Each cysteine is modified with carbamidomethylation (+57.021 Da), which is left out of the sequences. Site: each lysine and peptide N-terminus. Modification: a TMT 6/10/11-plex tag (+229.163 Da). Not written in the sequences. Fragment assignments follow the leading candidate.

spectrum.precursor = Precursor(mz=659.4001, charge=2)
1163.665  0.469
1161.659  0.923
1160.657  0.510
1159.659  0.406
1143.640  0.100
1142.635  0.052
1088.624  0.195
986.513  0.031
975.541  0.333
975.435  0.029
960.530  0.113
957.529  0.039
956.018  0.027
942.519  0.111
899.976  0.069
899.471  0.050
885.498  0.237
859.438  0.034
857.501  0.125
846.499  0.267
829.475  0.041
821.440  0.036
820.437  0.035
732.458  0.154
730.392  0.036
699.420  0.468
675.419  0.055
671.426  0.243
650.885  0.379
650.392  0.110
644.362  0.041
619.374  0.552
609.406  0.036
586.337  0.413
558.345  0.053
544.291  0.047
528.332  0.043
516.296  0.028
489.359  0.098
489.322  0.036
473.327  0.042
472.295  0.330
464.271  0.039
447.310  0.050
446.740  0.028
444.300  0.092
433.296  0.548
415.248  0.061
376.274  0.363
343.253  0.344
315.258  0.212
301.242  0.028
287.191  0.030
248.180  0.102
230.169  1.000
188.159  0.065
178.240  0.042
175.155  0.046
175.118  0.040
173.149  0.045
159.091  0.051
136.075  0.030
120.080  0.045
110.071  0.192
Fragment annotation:
376.274: y1+
433.296: y2+
619.374: y3+
732.458: y4+
846.499: y5+
975.541: y6+
343.253: b1+
472.295: b2+
586.337: b3+
699.420: b4+
885.498: b5+
942.519: b6+
829.475: y5-NH3+
957.529: y6-H2O+
315.258: a1+
444.300: a2+
558.345: a3+
671.426: a4+
857.501: a5+
650.392: p-H2O++
650.885: p-NH3++
159.091: Imm-W
230.169: whole tag
Peptide: LENLWGK, confident
Chemical formula: C56[13C]8H102N12[15N]2O15; Monoisotopic mass: 1316.7858 Da; Mass error: -0.1 ppm; Share of listed intensity explained: 60%; Species: Felis catus; Residues the ladder does not order: none

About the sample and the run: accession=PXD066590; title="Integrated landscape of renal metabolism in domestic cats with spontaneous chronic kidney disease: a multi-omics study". Derived from Felis catus. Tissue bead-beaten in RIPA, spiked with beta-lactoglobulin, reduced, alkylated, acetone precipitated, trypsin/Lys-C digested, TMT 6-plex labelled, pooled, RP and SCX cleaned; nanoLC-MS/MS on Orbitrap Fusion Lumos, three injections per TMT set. Recorded for this sample: material: kidney cortex. Protease used: trypsin. Spectrometer: Orbitrap Fusion Lumos.